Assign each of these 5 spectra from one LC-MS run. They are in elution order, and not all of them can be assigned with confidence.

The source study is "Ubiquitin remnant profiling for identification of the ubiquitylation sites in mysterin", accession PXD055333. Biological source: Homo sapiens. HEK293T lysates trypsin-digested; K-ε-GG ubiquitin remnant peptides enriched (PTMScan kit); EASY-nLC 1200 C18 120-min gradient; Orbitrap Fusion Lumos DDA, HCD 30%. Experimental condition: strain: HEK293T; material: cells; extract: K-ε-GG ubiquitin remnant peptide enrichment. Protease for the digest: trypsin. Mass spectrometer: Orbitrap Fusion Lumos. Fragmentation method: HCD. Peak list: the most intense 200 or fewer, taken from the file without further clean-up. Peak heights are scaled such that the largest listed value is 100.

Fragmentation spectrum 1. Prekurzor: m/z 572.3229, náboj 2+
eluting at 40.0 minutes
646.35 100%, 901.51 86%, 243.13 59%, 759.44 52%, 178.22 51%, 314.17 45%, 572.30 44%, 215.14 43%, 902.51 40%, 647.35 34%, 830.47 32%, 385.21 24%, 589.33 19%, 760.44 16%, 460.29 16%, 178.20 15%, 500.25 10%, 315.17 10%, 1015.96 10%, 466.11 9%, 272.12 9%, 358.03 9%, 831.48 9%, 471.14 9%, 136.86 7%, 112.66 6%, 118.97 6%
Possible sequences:
#1 LEAALGEAK[GG]K (likely, 75%)
#2 LEAALGEAKK[GG] (long shot, 25%)
The fragments leave the site open.
From protein: Prelamin-A/C (LMNA, P02545)
What each peak is, taking the likeliest candidate: a2 at 215.14, b2 at 243.13, int EAA at 272.12, b3 at 314.17, b3 iso1 at 315.17, b4 at 385.21, y3 at 460.29, int GEAK[GG] at 500.25, y4 at 589.33, y5 at 646.35, y5 iso1 at 647.35, y6 at 759.44, y6 iso1 at 760.44, y7 at 830.47, y7 iso1 at 831.48, y8 at 901.51, y8 iso1 at 902.51

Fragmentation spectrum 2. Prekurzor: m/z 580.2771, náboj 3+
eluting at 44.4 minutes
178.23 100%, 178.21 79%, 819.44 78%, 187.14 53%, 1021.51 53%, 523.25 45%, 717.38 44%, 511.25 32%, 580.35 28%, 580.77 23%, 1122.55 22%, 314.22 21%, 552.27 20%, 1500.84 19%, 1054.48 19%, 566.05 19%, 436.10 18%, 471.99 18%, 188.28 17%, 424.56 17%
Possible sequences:
#1 TLDTGETPSETK[GG]MSK (toss-up, 45%)
#2 TLDTGETPSETKMSK[GG] (long shot, 15%)
The fragments leave the site open.
What each peak is, taking the likeliest candidate: a2 at 187.14, y8++ at 511.25, y8 at 1021.51, y9 at 1122.55

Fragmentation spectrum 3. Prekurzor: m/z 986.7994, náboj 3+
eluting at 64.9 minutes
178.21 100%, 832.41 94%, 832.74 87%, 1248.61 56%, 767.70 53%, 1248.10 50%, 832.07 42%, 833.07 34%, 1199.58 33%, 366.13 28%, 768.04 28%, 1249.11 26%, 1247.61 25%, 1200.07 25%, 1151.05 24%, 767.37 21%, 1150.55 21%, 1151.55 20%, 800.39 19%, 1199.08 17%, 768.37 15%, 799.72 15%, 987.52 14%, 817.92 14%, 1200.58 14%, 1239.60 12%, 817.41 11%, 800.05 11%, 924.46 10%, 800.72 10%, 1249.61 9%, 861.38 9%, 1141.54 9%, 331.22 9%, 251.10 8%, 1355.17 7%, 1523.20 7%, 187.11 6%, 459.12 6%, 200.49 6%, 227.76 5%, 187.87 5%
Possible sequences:
#1 SYDVPPPPMEPDHPFYSNISK[GG]DRR (very likely, 90%)
Monoisotopic mass: 2957.3766 Da; Explained intensity: 38%; Residues the ladder does not order: S1-Y2, P7-D12, H13-D22
What each peak is: b2 at 251.10, y2 at 331.22, b3 at 366.13, y12++ at 817.41, y12++ iso1 at 817.92, y18-H2O++ at 1141.54, y18++ at 1150.55, y18++ iso1 at 1151.05, y18++ iso2 at 1151.55, y19++ at 1199.08, y19++ iso1 at 1199.58, y19++ iso2 at 1200.07, y19++ iso3 at 1200.58, y20++ at 1247.61, y20++ iso1 at 1248.10, y20++ iso2 at 1248.61, y20++ iso3 at 1249.11

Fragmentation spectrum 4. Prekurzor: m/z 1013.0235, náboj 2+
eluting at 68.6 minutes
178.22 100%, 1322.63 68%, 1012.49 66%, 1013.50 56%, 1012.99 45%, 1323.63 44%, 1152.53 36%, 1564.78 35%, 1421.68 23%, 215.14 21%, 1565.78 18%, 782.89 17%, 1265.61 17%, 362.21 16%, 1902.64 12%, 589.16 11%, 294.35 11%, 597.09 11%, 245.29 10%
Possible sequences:
#1 TLFVK[GG]GLSEDTTEETLK (very likely, 90%)
Monoisotopic mass: 2024.0314 Da; Explained intensity: 44%; From protein: Nucleolin (NCL, P19338); Residues the ladder does not order: T1-L2, S8-K17
What each peak is: b2 at 215.14, b3 at 362.21, y13++ at 782.89, y10 at 1152.53, y11 at 1265.61, y12 at 1322.63, y12 iso1 at 1323.63, y13 at 1564.78, y13 iso1 at 1565.78

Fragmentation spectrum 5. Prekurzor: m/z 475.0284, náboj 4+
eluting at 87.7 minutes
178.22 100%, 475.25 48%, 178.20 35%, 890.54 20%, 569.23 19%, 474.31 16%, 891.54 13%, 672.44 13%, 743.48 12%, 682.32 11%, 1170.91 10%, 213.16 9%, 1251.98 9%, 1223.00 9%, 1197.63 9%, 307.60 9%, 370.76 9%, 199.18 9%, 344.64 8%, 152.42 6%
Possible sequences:
#1 SHTDQLVLIFAGK[GG]ILK (very likely, 85%)
Monoisotopic mass: 1896.0833 Da; Explained intensity: 17%; From protein: Ubiquilin-1 (UBQLN1, Q9UMX0); Residues the ladder does not order: S1-Q5, V7-I9, A11-K16
What each peak is: b5 at 569.23, b6 at 682.32, y6 at 743.48, y7 at 890.54